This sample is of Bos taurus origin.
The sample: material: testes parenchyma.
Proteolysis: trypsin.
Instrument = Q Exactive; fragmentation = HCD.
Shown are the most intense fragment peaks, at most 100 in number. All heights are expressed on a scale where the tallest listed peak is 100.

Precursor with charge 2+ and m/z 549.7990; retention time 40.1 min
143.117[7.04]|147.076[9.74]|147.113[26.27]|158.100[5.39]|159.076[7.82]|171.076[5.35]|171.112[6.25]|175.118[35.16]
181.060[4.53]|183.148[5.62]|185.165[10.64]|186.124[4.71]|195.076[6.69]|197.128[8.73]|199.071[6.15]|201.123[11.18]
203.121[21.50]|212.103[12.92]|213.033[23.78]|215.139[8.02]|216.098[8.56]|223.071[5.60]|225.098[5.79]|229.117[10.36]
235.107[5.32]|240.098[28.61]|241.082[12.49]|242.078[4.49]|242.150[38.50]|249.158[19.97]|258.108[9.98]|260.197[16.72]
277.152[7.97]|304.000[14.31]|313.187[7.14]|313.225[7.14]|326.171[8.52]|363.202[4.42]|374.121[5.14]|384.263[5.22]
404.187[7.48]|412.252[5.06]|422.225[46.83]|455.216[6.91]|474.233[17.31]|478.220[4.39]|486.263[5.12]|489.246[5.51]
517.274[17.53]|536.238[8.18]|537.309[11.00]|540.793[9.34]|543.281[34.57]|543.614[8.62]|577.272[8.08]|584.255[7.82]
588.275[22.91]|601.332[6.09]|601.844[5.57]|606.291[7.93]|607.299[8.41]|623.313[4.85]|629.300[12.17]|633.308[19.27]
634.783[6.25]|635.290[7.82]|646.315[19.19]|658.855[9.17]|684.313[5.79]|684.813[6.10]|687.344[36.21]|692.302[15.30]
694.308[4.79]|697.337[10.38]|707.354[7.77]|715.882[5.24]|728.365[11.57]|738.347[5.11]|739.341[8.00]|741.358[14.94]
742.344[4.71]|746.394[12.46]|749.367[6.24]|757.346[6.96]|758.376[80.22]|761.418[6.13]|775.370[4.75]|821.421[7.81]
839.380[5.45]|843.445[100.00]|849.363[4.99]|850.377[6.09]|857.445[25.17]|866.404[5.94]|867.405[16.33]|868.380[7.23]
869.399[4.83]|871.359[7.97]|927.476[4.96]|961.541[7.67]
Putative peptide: GALVAVNPSDR (99%)
Chemical formula: C46H79N15O16
Theoretical neutral mass: 1097.5829 Da
Precursor error: +0.5 ppm
Explained intensity: 23%
Precursor neutral mass: 1097.583 Da
Peak identities:
758.376  y(7)
242.150  b(3)
687.344  y(6)
175.118  y(1)
857.445  y(8)
588.275  y(5)
474.233  y(4)
741.358  y(7)-NH3
540.793  prec-H2O 2+
384.263  a(5)
412.252  b(5)